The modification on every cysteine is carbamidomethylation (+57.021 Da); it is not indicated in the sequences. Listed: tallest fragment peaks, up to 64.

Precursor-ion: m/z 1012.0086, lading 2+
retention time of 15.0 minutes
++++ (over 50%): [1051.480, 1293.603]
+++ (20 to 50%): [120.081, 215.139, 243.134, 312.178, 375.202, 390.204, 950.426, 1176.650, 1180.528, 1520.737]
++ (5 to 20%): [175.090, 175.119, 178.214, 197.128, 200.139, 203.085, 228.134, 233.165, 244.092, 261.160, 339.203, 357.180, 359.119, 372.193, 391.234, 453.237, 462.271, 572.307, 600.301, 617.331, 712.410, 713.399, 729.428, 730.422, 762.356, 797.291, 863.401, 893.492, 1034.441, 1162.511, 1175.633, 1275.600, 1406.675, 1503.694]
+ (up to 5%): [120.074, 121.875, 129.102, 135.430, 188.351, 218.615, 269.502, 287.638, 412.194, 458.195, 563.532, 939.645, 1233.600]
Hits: {"EIFLNILETSTSSFEHR": "confident, 99%"}
Precursor mass error: -1.6 ppm
Share of listed intensity explained: 75%
Cleavages seen: 12 of 16
Peak labels: 120.081 = immonium F, 175.119 = y(1), 200.139 = internal LN-28, 215.139 = a(2), 228.134 = internal LN, 233.165 = internal IF-28, 243.134 = b(2), 261.160 = internal IF, 312.178 = y(2), 372.193 = b(3)-18, 375.202 = internal FLN, 390.204 = b(3), 600.301 = b(5)-17, 617.331 = b(5), 712.410 = b(6)-18, 713.399 = b(6)-17, 730.422 = b(6), 762.356 = y(6), 863.401 = y(7), 950.426 = y(8), 1034.441 = y(9)-17, 1051.480 = y(9), 1162.511 = y(10)-18, 1180.528 = y(10), 1275.600 = y(11)-18, 1293.603 = y(11), 1406.675 = y(12), 1503.694 = y(13)-17, 1520.737 = y(13)

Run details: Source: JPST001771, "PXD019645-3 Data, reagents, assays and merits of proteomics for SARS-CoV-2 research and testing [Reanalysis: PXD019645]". The sample: material: cells. The protease here was trypsin. The data come from Orbitrap Fusion Lumos.